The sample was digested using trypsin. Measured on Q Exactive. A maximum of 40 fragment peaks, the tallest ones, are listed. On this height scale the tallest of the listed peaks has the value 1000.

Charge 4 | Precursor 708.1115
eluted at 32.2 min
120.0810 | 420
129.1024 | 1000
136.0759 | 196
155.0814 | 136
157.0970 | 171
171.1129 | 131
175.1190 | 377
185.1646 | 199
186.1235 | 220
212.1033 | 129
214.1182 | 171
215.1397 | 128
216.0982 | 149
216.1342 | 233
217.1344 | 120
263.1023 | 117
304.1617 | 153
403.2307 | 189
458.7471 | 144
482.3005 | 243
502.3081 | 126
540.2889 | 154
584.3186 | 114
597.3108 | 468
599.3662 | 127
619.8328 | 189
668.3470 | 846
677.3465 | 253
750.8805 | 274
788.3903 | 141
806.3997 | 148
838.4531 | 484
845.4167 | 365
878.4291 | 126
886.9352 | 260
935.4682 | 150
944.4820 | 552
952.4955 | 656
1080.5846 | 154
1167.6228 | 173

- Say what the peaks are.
  175.1190	y1+
304.1617	y2+
403.2307	y3+
540.2889	y4+
597.3108	y5+
668.3470	y6+
838.4531	y8+
952.4955	y9+
1080.5846	y10+
1167.6228	y11+
584.3186	y11++
619.8328	y12++
677.3465	y13++
750.8805	y14++
886.9352	y17++
157.0970	b2+
214.1182	b3+
788.3903	b8+
845.4167	b9+
944.4820	b10+
935.4682	y9-NH3+
806.3997	y15-NH3++
878.4291	y17-NH3++
129.1024	a2+
186.1235	a3+
155.0814	int. GP
171.1129	int. IG
212.1033	int. GGP
216.0982	int. SQ
216.1342	int. SK
263.1023	int. FD
120.0810	imm(F)

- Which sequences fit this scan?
  VGGPFSKDGVIGSQFDASKNGIAGHVER (prob. 0.99)

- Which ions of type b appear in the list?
  b2, b3, b8, b9 and b10.